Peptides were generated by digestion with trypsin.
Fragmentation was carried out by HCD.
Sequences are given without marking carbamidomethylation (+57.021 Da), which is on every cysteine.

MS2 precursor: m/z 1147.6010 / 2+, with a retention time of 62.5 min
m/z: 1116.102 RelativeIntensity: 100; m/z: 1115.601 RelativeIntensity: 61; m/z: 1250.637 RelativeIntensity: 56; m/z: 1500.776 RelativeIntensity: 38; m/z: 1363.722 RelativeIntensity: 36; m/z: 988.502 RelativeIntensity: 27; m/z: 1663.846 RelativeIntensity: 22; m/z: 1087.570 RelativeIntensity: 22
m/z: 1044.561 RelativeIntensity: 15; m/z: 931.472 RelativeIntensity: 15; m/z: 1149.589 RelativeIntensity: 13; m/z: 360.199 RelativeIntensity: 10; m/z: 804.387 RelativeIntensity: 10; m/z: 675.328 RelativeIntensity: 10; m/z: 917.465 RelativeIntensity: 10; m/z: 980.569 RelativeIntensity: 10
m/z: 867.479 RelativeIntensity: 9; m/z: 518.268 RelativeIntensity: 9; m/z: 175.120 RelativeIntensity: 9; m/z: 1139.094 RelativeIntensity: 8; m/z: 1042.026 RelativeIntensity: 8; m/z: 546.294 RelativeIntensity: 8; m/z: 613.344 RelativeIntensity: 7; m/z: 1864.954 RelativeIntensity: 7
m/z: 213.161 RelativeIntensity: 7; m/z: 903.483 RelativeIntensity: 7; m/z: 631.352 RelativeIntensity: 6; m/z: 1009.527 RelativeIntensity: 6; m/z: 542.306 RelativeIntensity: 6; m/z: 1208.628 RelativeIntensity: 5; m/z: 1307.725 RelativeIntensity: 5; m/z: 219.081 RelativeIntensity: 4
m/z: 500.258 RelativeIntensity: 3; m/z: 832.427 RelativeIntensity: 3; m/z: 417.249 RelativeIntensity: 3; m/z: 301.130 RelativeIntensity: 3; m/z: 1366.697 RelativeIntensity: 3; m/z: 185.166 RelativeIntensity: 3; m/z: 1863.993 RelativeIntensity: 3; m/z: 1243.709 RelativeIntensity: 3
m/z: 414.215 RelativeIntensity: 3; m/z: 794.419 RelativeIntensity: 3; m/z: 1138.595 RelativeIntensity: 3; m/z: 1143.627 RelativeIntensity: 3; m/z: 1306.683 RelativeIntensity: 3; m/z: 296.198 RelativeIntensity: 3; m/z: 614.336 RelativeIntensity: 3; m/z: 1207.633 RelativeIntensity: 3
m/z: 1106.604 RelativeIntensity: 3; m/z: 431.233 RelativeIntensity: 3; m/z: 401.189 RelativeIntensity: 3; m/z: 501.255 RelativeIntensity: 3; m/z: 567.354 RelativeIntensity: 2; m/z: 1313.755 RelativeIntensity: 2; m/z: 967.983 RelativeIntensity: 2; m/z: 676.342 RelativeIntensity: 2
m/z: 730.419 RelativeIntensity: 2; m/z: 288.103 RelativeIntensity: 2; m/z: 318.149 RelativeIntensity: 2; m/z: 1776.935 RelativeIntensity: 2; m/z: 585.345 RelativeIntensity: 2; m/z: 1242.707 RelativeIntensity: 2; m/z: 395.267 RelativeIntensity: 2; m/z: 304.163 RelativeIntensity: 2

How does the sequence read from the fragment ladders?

Precursor m/z 1147.6010, charge 2+, neutral mass 2293.187 Da.

The y series is read from the C-terminus and starts from water plus a proton (19.018):
y1 175.120: +156.102 = R
y2 304.163: +129.043 = E
y3 417.249: +113.086 = L/I
y4 546.294: +129.045 = E
y5 675.328: +129.034 = E
y6 804.387: +129.059 = E
y7 917.465: +113.078 = L/I
y8 988.502: +71.037 = A
y9 1087.570: +99.068 = V
y10 1250.637: +163.067 = Y
y11 1363.722: +113.085 = L/I
y12 1500.776: +137.054 = H
y13 1663.846: +163.070 = Y
y14 1776.935: +113.089 = L/I
From the final y ion to the full peptide (MH+): 517.26 = unidentified residues

Start at 1.007 (a proton) and follow the b series from the N-terminus:
b2 213.161: +212.154 = a gap that may be L/I + V (this step gives no order)
b3 360.199: +147.038 = M(+15.99)
b4 431.233: +71.034 = A
b5 518.268: +87.035 = S
b6 631.352: +113.084 = L/I
b7 794.419: +163.067 = Y
b8 931.472: +137.053 = H
b9 1044.561: +113.089 = L/I
b10 1207.633: +163.072 = Y
b11 1306.683: +99.050 = V

Reading, N- to C-terminus: [212.154 Da]M[+15.9949]ASLYHLYVALEEELER (unresolved stretches are given as masses). L = Leu or Ile.

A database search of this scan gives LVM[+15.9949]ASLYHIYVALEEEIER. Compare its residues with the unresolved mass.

212.154 = LV (calculated 212.152)
Peptide mass: 2293.166 Da (calculated).

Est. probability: 99%
What each peak is: 175.12 = y1, 304.16 = y2, 417.25 = y3, 546.29 = y4, 675.33 = y5, 804.39 = y6, 917.47 = y7, 988.50 = y8, 1087.57 = y9, 1250.64 = y10, 1363.72 = y11, 1500.78 = y12, 1663.85 = y13, 832.43 = y13^2, 1776.94 = y14, 213.16 = b2, 360.20 = b3, 431.23 = b4, 518.27 = b5, 631.35 = b6, 794.42 = b7, 931.47 = b8, 1044.56 = b9, 1207.63 = b10, 1306.68 = b11, 296.20 = b3-CH4SO, 500.26 = b5-H2O, 567.35 = b6-CH4SO, 613.34 = b6-H2O, 730.42 = b7-CH4SO, 867.48 = b8-CH4SO, 980.57 = b9-CH4SO, 1143.63 = b10-CH4SO, 185.17 = a2, 903.48 = a8, 1115.60 = precursor-CH4SO^2, 1138.60 = precursor-H2O^2, 1139.09 = precursor-NH3^2, 219.08 = int M[+15.9949]A, 301.13 = int YH, 318.15 = int VM[+15.9949]A, 414.22 = int LYH, 1116.10 = precursor-CH4SO^2 13C